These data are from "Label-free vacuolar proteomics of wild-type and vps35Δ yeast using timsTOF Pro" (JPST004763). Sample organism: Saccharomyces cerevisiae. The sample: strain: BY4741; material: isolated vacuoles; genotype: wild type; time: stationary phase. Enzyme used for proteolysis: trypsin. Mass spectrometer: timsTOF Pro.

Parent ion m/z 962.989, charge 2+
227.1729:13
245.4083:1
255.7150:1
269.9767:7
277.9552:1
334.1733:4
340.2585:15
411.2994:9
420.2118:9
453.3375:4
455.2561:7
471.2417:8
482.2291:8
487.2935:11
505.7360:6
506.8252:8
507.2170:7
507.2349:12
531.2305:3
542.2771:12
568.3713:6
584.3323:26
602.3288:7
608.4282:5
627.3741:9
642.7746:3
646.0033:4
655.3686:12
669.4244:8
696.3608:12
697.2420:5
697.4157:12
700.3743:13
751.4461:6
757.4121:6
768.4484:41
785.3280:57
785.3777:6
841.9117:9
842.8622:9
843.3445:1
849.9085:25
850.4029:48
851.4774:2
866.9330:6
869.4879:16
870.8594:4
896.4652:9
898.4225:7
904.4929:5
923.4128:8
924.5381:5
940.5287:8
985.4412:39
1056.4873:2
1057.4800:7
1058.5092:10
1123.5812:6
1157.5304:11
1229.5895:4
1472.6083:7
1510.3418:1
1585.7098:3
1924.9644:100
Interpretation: IILLDEATASIDYSSDAK (confidence 0.99)
Elemental formula: C84H137N19O32 | Calculated monoisotopic mass: 1923.9677 Da | Explained intensity: 59% | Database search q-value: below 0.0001 | Protein's organism: Saccharomyces cerevisiae | Precursor neutral mass: 1923.963 Da | Order taken from the database: D12-Y13, S15-K18
Ions assigned:
m/z 420.21: y_4
m/z 507.23: y_5
m/z 785.33: y_7
m/z 898.42: y_8
m/z 985.44: y_9
m/z 1056.49: y_10
m/z 1157.53: y_11
m/z 1585.71: y_15
m/z 849.91: y_16^2+
m/z 227.17: b_2
m/z 340.26: b_3
m/z 453.34: b_4
m/z 568.37: b_5
m/z 697.42: b_6
m/z 768.45: b_7
m/z 869.49: b_8
m/z 940.53: b_9
m/z 851.48: b_8-H2O
m/z 1924.96: precursor
m/z 471.24: int(LLDE)
m/z 850.40: y_16^2+ iso1